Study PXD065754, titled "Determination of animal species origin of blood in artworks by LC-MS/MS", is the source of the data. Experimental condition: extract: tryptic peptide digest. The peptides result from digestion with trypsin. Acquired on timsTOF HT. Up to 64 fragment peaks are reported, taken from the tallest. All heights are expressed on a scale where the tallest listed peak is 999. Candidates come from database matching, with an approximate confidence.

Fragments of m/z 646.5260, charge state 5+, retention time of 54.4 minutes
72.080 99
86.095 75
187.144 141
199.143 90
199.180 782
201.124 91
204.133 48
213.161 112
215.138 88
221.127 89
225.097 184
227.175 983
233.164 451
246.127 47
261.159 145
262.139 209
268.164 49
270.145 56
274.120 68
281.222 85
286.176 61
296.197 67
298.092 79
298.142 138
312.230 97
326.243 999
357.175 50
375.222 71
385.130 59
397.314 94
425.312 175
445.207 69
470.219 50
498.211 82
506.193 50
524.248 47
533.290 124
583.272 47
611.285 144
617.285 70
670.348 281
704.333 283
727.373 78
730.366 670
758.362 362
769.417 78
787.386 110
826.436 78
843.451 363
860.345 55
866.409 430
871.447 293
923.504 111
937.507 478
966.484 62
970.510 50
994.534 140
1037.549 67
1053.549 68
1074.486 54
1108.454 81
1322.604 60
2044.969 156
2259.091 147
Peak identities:
mz,ion
262.14,y2 +DK
375.22,y3 +L
533.29,y5 +AS
670.35,y6 +H
769.42,y7 +V
937.51,y9 +PA
2044.97,y18
2259.09,y20 +TL
261.16,b2 +FL
758.36,b6
871.45,b7 +L
970.51,b8 +V
1053.55,b9-H2O
233.16,a2
730.37,a6
843.45,a7
268.16,PAV internal
270.15,TPA internal
286.18,TLA internal
326.24,LLV internal
385.13,SHC[Carbamidomethyl] internal
445.21,PAEF internal
498.21,LSHC[Carbamidomethyl] internal
72.08,imm V
86.10,imm L/I
ID: FLSHC[Carbamidomethyl]LLVTLAC[Carbamidomethyl]HH[Carbamidomethyl]PAEFTPAVHASLDK, probability 0.15 or FLSHC[Carbamidomethyl]LLVTLAC[Carbamidomethyl]H[Carbamidomethyl]HPAEFTPAVHASLDK, probability 0.15 or FLSHC[Carbamidomethyl]LLVTLAC[Carbamidomethyl]HHPAE[Carbamidomethyl]FTPAVHASLDK, probability 0.05
The site of the modification is ambiguous.
Neutral mass: 3227.594 Da